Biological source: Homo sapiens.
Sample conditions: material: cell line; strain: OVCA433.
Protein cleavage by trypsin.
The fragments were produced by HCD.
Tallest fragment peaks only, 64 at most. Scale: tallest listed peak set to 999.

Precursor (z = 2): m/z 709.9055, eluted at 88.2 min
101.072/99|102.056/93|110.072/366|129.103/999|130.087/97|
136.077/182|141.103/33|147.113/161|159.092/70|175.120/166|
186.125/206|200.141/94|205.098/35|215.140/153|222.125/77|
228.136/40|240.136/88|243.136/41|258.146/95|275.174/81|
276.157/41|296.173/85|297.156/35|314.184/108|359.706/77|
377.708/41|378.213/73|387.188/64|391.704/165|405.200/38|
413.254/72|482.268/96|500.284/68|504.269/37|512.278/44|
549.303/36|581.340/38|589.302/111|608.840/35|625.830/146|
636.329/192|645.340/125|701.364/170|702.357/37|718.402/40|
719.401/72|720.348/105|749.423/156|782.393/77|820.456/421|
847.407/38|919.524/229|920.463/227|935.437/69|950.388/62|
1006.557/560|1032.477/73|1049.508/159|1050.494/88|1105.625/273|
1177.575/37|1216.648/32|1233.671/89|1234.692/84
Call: GKQVSVALSSSSIR
P(correct): 99%
Mass error: +5.3 ppm | From protein: NudC domain-containing protein 3 (NUDCD3, Q8IVD9) | Species: Homo sapiens | Precursor neutral mass: 1417.796 Da
Interpreted peaks: 101.072 is imm. Q, 175.120 is y1, 186.125 is b2, 240.136 is int. SVA-H2O, 258.146 is int. SVA, 296.173 is b3-H2O, 297.156 is b3-NH3, 314.184 is b3, 413.254 is b4, 500.284 is b5, 549.303 is y5, 581.340 is b6-H2O, 608.840 is y12-NH3++, 636.329 is y6, 749.423 is y7, 820.456 is y8, 919.524 is y9, 1006.557 is y10, 1105.625 is y11, 1216.648 is y12-NH3